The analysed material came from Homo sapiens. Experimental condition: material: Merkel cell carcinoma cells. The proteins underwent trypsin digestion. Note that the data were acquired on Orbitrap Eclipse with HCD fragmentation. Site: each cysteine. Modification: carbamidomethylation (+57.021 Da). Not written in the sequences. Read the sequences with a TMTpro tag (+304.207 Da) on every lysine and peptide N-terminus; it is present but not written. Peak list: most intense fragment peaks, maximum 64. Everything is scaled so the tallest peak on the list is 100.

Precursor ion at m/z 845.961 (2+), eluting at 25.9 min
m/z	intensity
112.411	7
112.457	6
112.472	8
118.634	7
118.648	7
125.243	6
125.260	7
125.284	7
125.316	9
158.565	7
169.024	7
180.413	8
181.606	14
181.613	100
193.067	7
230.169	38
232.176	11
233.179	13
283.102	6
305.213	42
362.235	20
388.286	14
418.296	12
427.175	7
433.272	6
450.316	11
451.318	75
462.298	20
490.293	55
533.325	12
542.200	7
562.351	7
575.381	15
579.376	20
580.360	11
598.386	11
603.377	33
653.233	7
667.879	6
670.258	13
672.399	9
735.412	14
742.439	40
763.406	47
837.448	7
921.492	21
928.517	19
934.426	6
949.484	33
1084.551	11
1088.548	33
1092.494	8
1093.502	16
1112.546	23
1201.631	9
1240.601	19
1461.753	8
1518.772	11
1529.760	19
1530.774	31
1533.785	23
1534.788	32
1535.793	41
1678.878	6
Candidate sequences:
1. GQICWYQK - high, 99%
Modifications: only the fixed ones
Chemical formula: C65[13C]14H121N15[15N]4O19S
Monoisotopic mass: 1689.9158 Da
Backbone bonds with an ion: 7 of 7
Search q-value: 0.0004
Protein: Farnesyl pyrophosphate synthase (FDPS, P14324)
Residues: 180-187
Explained peaks:
| m/z | ion |
|---|---|
| 305.213 | tag ion |
| 362.235 | b1 |
| 451.318 | y1 |
| 462.298 | a2 |
| 490.293 | b2 |
| 562.351 | y2-NH3 |
| 575.381 | a3 |
| 579.376 | y2 |
| 603.377 | b3 |
| 735.412 | a4 |
| 742.439 | y3 |
| 763.406 | b4 |
| 837.448 | precursor-NH3(2+) |
| 921.492 | a5 |
| 928.517 | y4 |
| 949.484 | b5 |
| 1084.551 | a6 |
| 1088.548 | y5 |
| 1112.546 | b6 |
| 1201.631 | y6 |
| 1240.601 | b7 |